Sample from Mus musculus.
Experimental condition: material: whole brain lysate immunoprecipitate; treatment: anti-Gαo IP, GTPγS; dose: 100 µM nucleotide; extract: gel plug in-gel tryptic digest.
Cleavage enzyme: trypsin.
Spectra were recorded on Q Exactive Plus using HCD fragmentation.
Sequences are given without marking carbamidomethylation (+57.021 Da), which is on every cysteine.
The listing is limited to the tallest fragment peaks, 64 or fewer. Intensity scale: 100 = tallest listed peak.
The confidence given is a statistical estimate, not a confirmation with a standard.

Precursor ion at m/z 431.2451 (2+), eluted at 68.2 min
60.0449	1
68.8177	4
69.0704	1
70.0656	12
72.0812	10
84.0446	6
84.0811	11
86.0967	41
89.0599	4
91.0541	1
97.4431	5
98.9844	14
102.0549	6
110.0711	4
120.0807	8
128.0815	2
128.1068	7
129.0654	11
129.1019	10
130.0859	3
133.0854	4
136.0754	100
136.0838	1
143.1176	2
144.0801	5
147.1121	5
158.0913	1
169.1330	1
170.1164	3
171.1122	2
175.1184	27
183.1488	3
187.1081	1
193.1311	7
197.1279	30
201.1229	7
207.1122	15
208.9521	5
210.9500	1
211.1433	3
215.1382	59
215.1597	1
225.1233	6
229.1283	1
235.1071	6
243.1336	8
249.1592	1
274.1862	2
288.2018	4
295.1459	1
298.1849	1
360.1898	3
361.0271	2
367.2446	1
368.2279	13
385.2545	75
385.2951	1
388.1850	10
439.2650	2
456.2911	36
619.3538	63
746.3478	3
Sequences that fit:
1) EIYAPIR - very strong
Modified residues: none
Monoisotopic mass: 860.4756 Da
Bond coverage: 5 of 6
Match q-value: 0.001
Source protein: Inactive hydroxysteroid dehydrogenase-like protein 1 (Hsdl1, Q8BTX9)
Location: 131-137
Species: Mus musculus
Explained peaks: 70.07 P immonium | 84.04 E-H2O immonium | 86.10 L/I immonium | 102.05 a1 | 136.08 Y immonium | 158.09 y1-NH3 | 175.12 y1 | 183.15 internal-PI-CO | 207.11 internal-YA-CO | 211.14 internal-PI | 215.14 a2 | 225.12 b2-H2O | 235.11 internal-YA | 243.13 b2 | 288.20 y2 | 367.24 y3-H2O | 368.23 y3-NH3 | 385.25 y3 | 388.19 b3-H2O | 439.27 y4-NH3 | 456.29 y4 | 619.35 y5